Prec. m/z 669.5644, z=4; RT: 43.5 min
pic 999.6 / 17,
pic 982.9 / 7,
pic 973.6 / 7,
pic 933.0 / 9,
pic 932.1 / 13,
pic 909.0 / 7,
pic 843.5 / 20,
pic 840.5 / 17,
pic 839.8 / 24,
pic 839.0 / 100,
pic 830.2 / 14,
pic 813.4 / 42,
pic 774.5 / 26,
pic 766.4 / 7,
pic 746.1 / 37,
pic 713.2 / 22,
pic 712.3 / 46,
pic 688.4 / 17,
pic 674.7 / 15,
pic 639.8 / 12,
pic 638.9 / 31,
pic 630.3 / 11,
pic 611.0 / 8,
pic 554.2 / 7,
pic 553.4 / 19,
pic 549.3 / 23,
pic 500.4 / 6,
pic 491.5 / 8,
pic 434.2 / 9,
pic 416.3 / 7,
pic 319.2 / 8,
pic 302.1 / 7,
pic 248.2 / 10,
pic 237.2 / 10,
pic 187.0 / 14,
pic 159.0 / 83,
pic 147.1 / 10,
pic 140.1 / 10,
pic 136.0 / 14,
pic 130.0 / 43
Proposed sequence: EVSPDPSTTGAASPASSSAGGSVARGEDK
Certainty: 60%
Other candidates: nothing close
Neutral mass: 2674.228 Da
Peak identities:
  147.1 y1
  774.5 y7
  611.0 y13++
  932.1 y21++
  982.9 y22++
  712.3 b7
  813.4 b8
  130.0 y1-NH3
  973.6 y22-H2O++
  843.5 y8-H2O or y28-H2O+++
  713.2 b7 M+1

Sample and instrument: Organism of origin: Mus musculus. Experimental condition: strain: Swiss; material: brain synaptic membrane fraction; time: postnatal day 15. The digesting enzyme was trypsin. Instrument: Orbitrap Fusion (fragmentation by HCD). Expect fragment mass errors of up to 0.5 m/z.